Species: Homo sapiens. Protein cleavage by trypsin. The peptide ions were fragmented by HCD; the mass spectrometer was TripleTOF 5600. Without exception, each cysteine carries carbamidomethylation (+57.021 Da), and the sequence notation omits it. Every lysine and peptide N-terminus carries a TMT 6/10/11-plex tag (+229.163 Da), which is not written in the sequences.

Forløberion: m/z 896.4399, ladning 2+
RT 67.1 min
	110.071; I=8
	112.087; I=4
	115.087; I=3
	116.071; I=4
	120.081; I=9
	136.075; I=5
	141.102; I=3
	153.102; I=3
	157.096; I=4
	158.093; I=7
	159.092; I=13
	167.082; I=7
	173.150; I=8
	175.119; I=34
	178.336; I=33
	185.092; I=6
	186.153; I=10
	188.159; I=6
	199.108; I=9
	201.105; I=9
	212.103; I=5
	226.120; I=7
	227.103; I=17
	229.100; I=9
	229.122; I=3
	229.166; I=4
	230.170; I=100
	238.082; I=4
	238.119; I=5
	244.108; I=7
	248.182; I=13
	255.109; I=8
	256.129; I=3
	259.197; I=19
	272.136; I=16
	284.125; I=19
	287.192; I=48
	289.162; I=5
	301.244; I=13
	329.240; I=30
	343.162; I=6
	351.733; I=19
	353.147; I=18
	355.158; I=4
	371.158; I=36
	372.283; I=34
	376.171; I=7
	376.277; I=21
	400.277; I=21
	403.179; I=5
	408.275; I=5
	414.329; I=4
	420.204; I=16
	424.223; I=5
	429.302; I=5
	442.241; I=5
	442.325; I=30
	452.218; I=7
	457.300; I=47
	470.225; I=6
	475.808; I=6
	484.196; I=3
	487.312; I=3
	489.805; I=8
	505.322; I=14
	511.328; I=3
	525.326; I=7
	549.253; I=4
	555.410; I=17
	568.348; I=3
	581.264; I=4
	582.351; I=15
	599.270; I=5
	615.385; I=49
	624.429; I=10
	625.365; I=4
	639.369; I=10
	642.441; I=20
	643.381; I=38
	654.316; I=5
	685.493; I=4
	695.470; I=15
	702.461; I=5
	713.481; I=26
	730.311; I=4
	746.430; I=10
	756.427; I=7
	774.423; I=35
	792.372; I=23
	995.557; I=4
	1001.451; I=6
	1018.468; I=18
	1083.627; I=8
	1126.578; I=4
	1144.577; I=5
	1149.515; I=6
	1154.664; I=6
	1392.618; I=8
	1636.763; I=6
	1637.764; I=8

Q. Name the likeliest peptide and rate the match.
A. GIGWMPEGSVEMNR 0.99

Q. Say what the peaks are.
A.
  175.119 y1 +R
  289.162 y2 +N
  420.204 y3 +M
  549.253 y4 +E
  792.372 y7 +GSV
  1018.468 y9 +PE
  1149.515 y10 +M
  1392.618 y12 +GW
  287.192 b1 +G
  400.277 b2 +I
  457.300 b3 +G
  643.381 b4 +W
  774.423 b5 +M
  1144.577 b9
  158.093 y1-NH3
  272.136 y2-NH3
  403.179 y3-NH3
  1001.451 y9-NH3
  625.365 b4-H2O
  1126.578 b9-H2O
  259.197 a1
  372.283 a2
  429.302 a3
  615.385 a4
  746.430 a5
  284.125 internal-PEG
  371.158 internal-PEGS
  470.225 internal-PEGSV
  599.270 internal-PEGSVE
  112.087 immonium R-NH3
  159.092 immonium W
  230.170 intact tag

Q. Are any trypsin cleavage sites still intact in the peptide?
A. It has none.

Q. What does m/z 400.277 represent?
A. m/z 400.277: b2, the first 2 residues (GI), charge 1+.

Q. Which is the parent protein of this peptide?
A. Nebulin (NEB, P20929), residues 4122 to 4135.